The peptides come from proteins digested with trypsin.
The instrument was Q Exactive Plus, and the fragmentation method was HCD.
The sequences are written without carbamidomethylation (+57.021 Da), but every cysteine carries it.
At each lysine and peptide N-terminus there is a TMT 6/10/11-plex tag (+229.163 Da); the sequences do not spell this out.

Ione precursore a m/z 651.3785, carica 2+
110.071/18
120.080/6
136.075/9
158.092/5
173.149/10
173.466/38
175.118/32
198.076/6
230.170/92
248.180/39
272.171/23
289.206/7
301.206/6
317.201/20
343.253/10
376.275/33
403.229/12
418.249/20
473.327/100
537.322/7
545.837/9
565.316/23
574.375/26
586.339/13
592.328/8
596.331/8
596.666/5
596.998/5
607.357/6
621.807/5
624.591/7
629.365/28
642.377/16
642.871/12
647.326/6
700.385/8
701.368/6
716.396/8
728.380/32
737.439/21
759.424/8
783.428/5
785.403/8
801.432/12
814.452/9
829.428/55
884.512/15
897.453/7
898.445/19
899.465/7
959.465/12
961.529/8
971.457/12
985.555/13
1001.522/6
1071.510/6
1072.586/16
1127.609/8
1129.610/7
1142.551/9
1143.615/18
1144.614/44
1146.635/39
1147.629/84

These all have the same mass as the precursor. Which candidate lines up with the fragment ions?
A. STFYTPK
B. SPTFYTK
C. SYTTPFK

The answer is A. Matches (b and y ions) = 11 for A, 3 for B and 3 for C.

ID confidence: firm, 99%
Ions assigned:
immonium F: 120.08
immonium Y: 136.08
intact tag: 230.17
a1: 289.21
b1: 317.20
y1: 376.28
b2: 418.25
y2: 473.33
a3: 537.32
b3: 565.32
y3: 574.38
p-H2O++: 642.38
p-NH3++: 642.87
a4: 700.39
b4: 728.38
y4: 737.44
a5: 801.43
b5: 829.43
y5: 884.51
y6: 985.56